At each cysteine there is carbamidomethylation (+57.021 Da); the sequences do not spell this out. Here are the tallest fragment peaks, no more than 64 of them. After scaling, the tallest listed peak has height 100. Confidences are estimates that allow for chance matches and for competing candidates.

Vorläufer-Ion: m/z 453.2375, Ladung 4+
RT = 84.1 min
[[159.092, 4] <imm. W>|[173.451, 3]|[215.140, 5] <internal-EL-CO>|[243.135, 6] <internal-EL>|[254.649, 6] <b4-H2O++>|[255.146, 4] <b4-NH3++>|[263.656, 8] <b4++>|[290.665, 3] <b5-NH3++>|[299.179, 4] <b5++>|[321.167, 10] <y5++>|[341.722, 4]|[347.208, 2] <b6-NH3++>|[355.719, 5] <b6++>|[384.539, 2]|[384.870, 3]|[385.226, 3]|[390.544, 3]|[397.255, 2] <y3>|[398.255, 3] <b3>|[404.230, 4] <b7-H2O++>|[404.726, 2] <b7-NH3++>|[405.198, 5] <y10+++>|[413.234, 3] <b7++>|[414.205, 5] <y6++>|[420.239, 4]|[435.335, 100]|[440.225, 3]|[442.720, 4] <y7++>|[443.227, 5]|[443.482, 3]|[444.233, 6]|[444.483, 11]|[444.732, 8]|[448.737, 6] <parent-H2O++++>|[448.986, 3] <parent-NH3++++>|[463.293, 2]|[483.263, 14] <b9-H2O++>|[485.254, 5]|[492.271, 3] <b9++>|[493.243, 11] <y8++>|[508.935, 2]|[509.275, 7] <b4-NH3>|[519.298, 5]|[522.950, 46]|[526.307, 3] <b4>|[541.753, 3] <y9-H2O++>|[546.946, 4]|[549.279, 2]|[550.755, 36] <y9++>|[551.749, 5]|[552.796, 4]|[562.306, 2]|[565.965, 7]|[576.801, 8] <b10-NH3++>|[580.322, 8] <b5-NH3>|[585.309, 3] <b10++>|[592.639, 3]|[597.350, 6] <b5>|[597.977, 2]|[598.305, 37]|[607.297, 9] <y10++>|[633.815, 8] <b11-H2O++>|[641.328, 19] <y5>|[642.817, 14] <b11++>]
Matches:
1. QRLQALDTGWN(deam)ELHK (confidence 85%)
Intensity explained: 46%
Bonds covered: 10 of 14
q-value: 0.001
Protein: Spectrin beta chain, non-erythrocytic 1 (Sptbn1, Q62261)
Order taken from the database: Q1-L3, L13-K15

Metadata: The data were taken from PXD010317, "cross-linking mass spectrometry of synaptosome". Species sampled: Mus musculus. Recorded for this sample: run type: fraction series; strain: C57BL/6; material: cerebellum; extract: synaptosome fraction; treatment: DSSO cross-linking; fraction: SCX fraction 19. Digest: trypsin. Which instrument and fragmentation? LTQ Orbitrap Elite and CID.